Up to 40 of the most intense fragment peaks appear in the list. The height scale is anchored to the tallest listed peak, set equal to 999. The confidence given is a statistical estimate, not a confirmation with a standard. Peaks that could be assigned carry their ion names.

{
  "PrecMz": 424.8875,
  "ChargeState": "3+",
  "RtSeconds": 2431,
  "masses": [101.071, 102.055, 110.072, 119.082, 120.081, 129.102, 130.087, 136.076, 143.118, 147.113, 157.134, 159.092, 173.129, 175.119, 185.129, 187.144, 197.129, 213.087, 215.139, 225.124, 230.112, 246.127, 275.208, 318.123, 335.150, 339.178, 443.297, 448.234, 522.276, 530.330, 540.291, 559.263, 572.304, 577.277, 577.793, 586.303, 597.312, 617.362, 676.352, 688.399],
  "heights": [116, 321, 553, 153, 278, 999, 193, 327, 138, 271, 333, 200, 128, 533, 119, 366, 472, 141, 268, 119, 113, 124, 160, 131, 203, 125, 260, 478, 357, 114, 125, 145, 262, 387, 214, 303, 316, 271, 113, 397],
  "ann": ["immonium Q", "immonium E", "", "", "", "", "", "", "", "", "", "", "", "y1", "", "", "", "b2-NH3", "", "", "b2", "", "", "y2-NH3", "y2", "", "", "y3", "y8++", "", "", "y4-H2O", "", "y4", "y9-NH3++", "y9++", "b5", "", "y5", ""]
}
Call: TQRPNVELC[Carbamidomethyl]R, probability 0.99
Mods: carbamidomethylation on C9
Matched intensity: 36%
Neutral mass: 1271.641 Da
Residues the ladder does not order: R3-N5

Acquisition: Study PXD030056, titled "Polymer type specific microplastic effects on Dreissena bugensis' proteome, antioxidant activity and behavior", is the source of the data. Taxon: Dreissena rostriformis bugensis. Conditions of this sample: material: digestive gland. Protease used: trypsin. MS used: Q Exactive HF-X.